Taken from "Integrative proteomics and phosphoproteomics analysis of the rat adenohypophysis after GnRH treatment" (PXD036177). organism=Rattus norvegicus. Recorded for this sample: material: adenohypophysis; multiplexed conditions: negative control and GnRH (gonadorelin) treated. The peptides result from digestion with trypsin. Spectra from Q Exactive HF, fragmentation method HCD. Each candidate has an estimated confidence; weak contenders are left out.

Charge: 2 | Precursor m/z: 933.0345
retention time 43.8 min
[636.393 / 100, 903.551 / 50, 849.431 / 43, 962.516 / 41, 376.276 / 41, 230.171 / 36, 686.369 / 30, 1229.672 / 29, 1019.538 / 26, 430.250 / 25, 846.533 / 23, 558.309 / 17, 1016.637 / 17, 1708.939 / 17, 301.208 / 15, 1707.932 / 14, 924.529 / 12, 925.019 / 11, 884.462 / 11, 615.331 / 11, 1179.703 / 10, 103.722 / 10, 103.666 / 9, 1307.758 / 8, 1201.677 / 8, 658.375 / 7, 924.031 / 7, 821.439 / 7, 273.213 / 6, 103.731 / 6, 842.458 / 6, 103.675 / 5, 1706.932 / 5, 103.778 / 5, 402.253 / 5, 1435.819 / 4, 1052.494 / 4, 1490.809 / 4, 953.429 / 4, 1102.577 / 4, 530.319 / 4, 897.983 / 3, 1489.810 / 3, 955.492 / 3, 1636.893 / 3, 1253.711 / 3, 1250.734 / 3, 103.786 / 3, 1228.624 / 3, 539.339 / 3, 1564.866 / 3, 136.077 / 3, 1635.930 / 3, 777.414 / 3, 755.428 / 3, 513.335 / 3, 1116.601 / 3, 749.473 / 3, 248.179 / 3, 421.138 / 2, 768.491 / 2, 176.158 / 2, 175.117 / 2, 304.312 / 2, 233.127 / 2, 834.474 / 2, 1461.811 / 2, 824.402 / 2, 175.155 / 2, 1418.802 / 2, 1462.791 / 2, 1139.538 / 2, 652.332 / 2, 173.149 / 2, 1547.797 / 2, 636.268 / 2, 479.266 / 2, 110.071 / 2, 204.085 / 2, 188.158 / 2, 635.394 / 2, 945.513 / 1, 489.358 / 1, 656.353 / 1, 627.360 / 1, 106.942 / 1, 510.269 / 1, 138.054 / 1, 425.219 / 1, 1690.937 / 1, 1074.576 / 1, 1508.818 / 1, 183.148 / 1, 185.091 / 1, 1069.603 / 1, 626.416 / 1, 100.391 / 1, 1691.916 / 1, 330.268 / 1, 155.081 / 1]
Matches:
1. (+229.16)-AEQGAYLGPLPYK(+229.16) [99%]
Molecular formula: C82[13C]8H139N17[15N]2O23
Calculated monoisotopic mass: 1864.0500 Da
Explained intensity: 74%
Cleavages seen: 12 of 12
Measured neutral mass: 1864.054 Da
Stretches of unproven order: none
Assigned peaks: y1+ = 376.276 | y2+ = 539.339 | y3+ = 636.393 | y4+ = 749.473 | y5+ = 846.533 | y6+ = 903.551 | y7+ = 1016.637 | y8+ = 1179.703 | y9+ = 1250.734 | y10+ = 1307.758 | y11+ = 1435.819 | y12+ = 1564.866 | b1+ = 301.208 | b2+ = 430.250 | b3+ = 558.309 | b4+ = 615.331 | b5+ = 686.369 | b6+ = 849.431 | b7+ = 962.516 | b8+ = 1019.538 | b9+ = 1116.601 | b10+ = 1229.672 | y11-NH3+ = 1418.802 | a1+ = 273.213 | a2+ = 402.253 | a3+ = 530.319 | a5+ = 658.375 | a6+ = 821.439 | a10+ = 1201.677 | prec-H2O++ = 924.031 | prec-NH3++ = 924.529 | int. GP = 155.081 | immonium Y = 136.077 | whole tag = 230.171